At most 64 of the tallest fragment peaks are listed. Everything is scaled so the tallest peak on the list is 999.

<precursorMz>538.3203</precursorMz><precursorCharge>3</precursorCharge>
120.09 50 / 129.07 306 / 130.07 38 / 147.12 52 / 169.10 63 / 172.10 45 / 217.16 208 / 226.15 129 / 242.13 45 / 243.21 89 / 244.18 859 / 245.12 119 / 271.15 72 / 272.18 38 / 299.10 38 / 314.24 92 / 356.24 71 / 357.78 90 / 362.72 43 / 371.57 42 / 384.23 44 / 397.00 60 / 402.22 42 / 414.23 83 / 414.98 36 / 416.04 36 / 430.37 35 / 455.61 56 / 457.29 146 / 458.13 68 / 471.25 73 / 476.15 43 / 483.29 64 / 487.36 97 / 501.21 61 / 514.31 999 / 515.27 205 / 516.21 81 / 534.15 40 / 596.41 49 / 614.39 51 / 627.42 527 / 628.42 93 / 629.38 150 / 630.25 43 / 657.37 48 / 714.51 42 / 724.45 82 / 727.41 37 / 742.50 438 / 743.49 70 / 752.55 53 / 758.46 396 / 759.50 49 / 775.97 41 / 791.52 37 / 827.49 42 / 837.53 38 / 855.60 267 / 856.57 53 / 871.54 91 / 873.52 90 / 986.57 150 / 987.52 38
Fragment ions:
y1+ 147.12
y2+ 244.18
y3++ 172.10
y5+ 457.29
y6+ 514.31
y7+ 627.42
y7++ 314.24
y8+ 758.46
y9+ 871.54
b2+ 242.13
b5+ 471.25
b7+ 629.38
b8+ 742.50
b9+ 855.60
b10+ 986.57
y1-H2O+ 129.07
y2-H2O+ 226.15
b8-H2O+ 724.45
b9-H2O+ 837.53
y6+ 13C 515.27
y7+ 13C 628.42
b7+ 13C 630.25
b8+ 13C 743.49
y8+ 13C 759.50
b9+ 13C 856.57
b10+ 13C 987.52
Best match: IKAGTTGLLMIGGGVPK (99%)
Chemical formula: C72H129N19O20S | Theoretical neutral mass: 1611.9382 Da | Precursor mass error: +0.5 ppm | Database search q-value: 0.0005 | Observed mass: 1611.939 Da | Order not fixed by the main ion series: I1-K2, A3-T5, T6-G7

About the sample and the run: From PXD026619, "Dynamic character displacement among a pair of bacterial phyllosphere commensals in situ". Species listed for the study: Rhizobium sp. Leaf68 and Sphingomonas sp. Leaf257. The digest was prepared with trypsin. MS/MS on Orbitrap Fusion, fragmentation by HCD. Fragment tolerance: 0.5 m/z.